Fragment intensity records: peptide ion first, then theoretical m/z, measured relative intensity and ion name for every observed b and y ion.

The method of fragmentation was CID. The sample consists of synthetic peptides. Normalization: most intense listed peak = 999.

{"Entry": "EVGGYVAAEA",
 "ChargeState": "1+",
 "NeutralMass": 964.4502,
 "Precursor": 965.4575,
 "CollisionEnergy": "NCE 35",
 "mass_to_charge": [460.24,506.22,605.29,623.30,676.33,737.35,747.37,836.41,876.41],
 "rel": [80,20,100,20,160,50,310,10,999],
 "ion": ["y5","b5","b6","y6","b7","y8","b8","y9","b9"]}

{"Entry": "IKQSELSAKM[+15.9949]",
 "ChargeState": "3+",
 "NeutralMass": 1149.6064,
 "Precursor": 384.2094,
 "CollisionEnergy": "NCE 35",
 "mass_to_charge": [166.05,183.10,185.63,226.61,229.14,242.19,283.15,294.15,347.68,350.21,365.19,370.24,391.19,393.72,429.24,452.22,455.22,457.28,493.29,519.27,565.30,586.32,699.40],
 "rel": [30,20,40,160,20,60,310,370,30,549,350,170,40,40,40,999,170,60,80,380,290,330,70],
 "ion": ["y1","y3++","b3++","y4++","b4++","b2","y5++","y2","y6++","b6++","y3","b3","y7++","b7++","b8++","y4","y8++","b4","b9++","y9++","y5","b5","b6"]}

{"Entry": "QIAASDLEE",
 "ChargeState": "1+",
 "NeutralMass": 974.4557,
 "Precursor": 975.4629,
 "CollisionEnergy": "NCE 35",
 "mass_to_charge": [313.19,384.22,390.19,471.26,505.21,586.28,592.25,663.28,699.37,734.32,828.41,847.40],
 "rel": [20,40,30,50,50,180,90,200,509,390,999,20],
 "ion": ["b3","b4","y3","b5","y4","b6","y5","y6","b7","y7","b8","y8"]}

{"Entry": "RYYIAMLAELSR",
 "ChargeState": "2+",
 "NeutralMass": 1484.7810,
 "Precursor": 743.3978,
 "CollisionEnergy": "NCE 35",
 "mass_to_charge": [375.24,456.24,483.24,491.76,504.28,556.28,575.31,583.82,596.32,612.83,656.34,665.35,667.36,688.40,798.40,819.44,890.48,911.48,982.52,1003.56,1111.56,1166.62,1224.64,1311.68,1329.69],
 "rel": [380,143,95,95,48,95,95,95,143,238,95,95,190,190,285,190,380,285,285,190,999,333,238,285,571],
 "ion": ["y3","b7++","b3","b8++","y4","b9++","y5","y10++","b4","b10++","b11++","y11++","b5","y6","b6","y7","y8","b7","b8","y9","b9","y10","b10","b11","y11"]}

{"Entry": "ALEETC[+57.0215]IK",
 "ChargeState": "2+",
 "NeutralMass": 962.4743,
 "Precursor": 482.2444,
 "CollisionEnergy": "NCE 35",
 "mass_to_charge": [147.11,185.13,260.20,314.17,390.18,420.23,443.21,446.73,521.28,544.26,650.32,704.29,779.36,817.38],
 "rel": [50,320,40,80,130,90,90,100,150,40,370,30,999,110],
 "ion": ["y1","b2","y2","b3","y6++","y3","b4","y7++","y4","b5","y5","b6","y6","b7"]}

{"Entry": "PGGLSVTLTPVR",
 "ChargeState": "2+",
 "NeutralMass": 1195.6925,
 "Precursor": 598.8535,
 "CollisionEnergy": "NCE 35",
 "mass_to_charge": [175.12,212.10,325.19,343.71,371.24,412.22,436.76,472.29,493.31,511.29,521.82,550.33,585.37,612.34,686.42,725.42,785.49,826.47,872.52,923.52,985.60,1022.59,1042.63,1099.65],
 "rel": [30,160,220,30,360,120,20,450,230,140,30,30,300,70,999,90,380,100,749,20,50,40,100,80],
 "ion": ["y1","b3","b4","y6++","y3","b5","y8++","y4","y9++","b6","y10++","y11++","y5","b7","y6","b8","y7","b9","y8","b10","y9","b11","y10","y11"]}

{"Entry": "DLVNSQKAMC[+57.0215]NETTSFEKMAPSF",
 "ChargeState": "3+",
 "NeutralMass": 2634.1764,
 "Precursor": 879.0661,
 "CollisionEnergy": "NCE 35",
 "mass_to_charge": [350.17,421.21,657.32,680.34,695.81,746.33,785.42,796.86,809.39,824.85,840.37,856.45,956.45,978.43,987.49,1042.47,1043.49,1097.48,1107.99,1143.51,1144.53,1154.51,1192.04,1235.56],
 "rel": [100,10,10,20,20,20,10,50,30,50,40,30,10,30,10,20,20,10,100,999,160,20,20,40],
 "ion": ["y3","y4","b6","y6","b12++","b13++","b7","b14++","y7","y14++","b15++","b8","y8","b17++","b9","b18++","y9","y19++","b19++","b20++","y10","y20++","b21++","b22++"]}

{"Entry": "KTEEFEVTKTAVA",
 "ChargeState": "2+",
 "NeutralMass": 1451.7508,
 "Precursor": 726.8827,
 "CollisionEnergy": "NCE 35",
 "mass_to_charge": [230.15,359.19,361.21,382.68,483.27,488.24,489.30,546.78,590.35,597.31,612.31,632.82,635.30,662.84,682.36,689.42,764.35,818.46,863.41,964.46,965.53,1092.56,1094.57,1193.60,1223.62,1264.64,1324.66],
 "rel": [30,20,10,20,70,60,50,10,120,90,30,410,110,30,999,70,170,60,400,270,170,110,40,10,30,30,70],
 "ion": ["b2","b3","y4","b6++","y9++","b4","y5","b9++","y6","b10++","y11++","b11++","b5","y12++","b12++","y7","b6","y8","b7","b8","y9","b9","y10","b10","y11","b11","y12"]}

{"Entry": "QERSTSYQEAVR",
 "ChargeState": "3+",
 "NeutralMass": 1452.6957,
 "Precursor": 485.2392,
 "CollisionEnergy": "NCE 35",
 "mass_to_charge": [175.12,258.11,274.19,301.65,345.22,383.20,414.21,426.71,474.27,477.24,490.73,520.75,555.25,590.77,598.80,602.29,640.30,663.33,689.32,765.39,852.38],
 "rel": [64,191,106,234,361,191,85,191,999,42,42,383,191,85,64,574,42,42,170,64,149],
 "ion": ["y1","b2","y2","b5++","y3","y6++","b3","y7++","y4","y8++","b8++","y9++","b9++","b10++","y10++","b5","b11++","y11++","b6","y6","b7"]}

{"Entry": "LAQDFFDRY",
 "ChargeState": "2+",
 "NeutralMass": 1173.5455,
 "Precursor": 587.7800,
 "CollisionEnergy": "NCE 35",
 "mass_to_charge": [182.08,185.13,313.19,338.18,374.18,428.21,453.21,495.72,497.24,531.24,575.28,600.28,722.35,747.35,837.38,862.37,990.43,993.48,1061.47],
 "rel": [50,80,120,160,40,170,360,999,400,110,200,609,90,370,60,589,340,140,80],
 "ion": ["y1","b2","b3","y2","y5++","b4","y3","y7++","b8++","y8++","b5","y4","b6","y5","b7","y6","y7","b8","y8"]}

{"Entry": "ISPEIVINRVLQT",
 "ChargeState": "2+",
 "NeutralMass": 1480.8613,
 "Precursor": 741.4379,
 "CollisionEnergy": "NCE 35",
 "mass_to_charge": [248.12,361.21,427.22,460.28,511.80,540.30,561.34,592.85,616.38,617.88,639.37,641.38,681.91,684.90,730.42,752.46,843.50,866.50,942.57,1022.60,1055.66,1121.67,1234.75,1281.75],
 "rel": [70,80,40,30,50,70,130,10,130,120,130,689,999,40,70,40,170,30,170,160,40,410,559,20],
 "ion": ["y2","y3","b4","y4","b9++","b5","b10++","y10++","y5","b11++","b6","y11++","b12++","y12++","y6","b7","y7","b8","y8","b9","y9","b10","b11","y11"]}

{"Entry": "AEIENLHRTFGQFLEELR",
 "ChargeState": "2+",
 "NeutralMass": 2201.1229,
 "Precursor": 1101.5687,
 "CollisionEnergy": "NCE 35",
 "mass_to_charge": [417.25,443.21,532.78,546.29,557.26,569.80,634.82,659.37,670.34,698.37,766.90,772.39,806.44,807.40,823.44,828.93,880.47,893.45,934.50,944.99,957.97,963.50,991.52,1001.53,1014.51,1064.55,1066.05,1138.59,1211.62,1239.64,1268.64,1395.74,1396.70,1543.77,1656.85,1785.89,1914.93],
 "rel": [170,20,10,30,40,10,20,60,70,30,120,70,130,120,110,70,999,90,80,30,200,170,200,859,90,50,70,150,80,470,80,20,80,70,40,190,300],
 "ion": ["y3","b4","b9++","y4","b5","y9++","b11++","y5","b6","y11++","y12++","b13++","y6","b7","y13++","b14++","y14++","b15++","y7","y15++","b16++","b8","y8","y16++","b17++","b9","y17++","y9","b10","y10","b11","y11","b12","b13","b14","b15","b16"]}

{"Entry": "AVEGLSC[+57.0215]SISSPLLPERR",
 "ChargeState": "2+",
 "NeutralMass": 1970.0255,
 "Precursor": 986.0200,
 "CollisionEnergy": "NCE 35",
 "mass_to_charge": [331.22,470.26,557.32,584.35,627.86,670.40,707.88,717.32,751.39,783.48,804.36,807.94,836.45,880.54,898.96,900.97,917.44,950.50,967.57,1004.47,1054.60,1091.50,1167.68,1188.56,1254.72,1301.64,1414.75,1501.78,1640.82,1796.92],
 "rel": [93,27,80,13,40,40,67,13,80,27,27,27,999,93,27,53,27,133,200,27,27,27,27,13,27,13,40,13,53,120],
 "ion": ["y2","b5","y4","y10++","y11++","y5","y12++","b7","y13++","y6","b8","y14++","y15++","y7","b17++","y16++","b9","y17++","y8","b10","y9","b11","y10","b12","y11","b13","y12","y13","b16","b17"]}